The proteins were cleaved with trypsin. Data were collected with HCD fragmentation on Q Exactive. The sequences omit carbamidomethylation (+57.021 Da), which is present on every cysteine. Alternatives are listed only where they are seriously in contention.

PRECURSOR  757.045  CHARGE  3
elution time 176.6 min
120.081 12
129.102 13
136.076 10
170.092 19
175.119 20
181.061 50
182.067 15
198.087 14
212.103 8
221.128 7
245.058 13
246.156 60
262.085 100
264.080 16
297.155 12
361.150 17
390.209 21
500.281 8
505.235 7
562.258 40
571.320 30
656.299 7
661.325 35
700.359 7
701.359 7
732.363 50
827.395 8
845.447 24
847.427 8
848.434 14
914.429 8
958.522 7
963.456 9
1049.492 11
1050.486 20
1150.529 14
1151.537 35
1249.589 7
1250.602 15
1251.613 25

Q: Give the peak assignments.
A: 175.119 y1 +R, 390.209 y3 +SQ, 505.235 y4 +D, 562.258 y5 +G, 661.325 y6 +V, 732.363 y7 +A, 845.447 y8 +L, 958.522 y9 +L, 297.155 b6 2+, 827.395 b8 +AY, 914.429 b9 +S, 656.299 b13 2+, 136.076 imm(Y)

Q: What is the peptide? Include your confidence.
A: GTPSHLAYSPNGELLAVGDSQR (confidence 99%)
Probably co-isolated: NM[Oxidation]VTSDFEPLDAR, charge 2, m/z 755.85; its peaks: 246.156 y2, 262.085 b2, 361.150 b3, 571.320 y5, 700.359 y6, 847.427 y7, 1049.492 y9, 1150.529 y10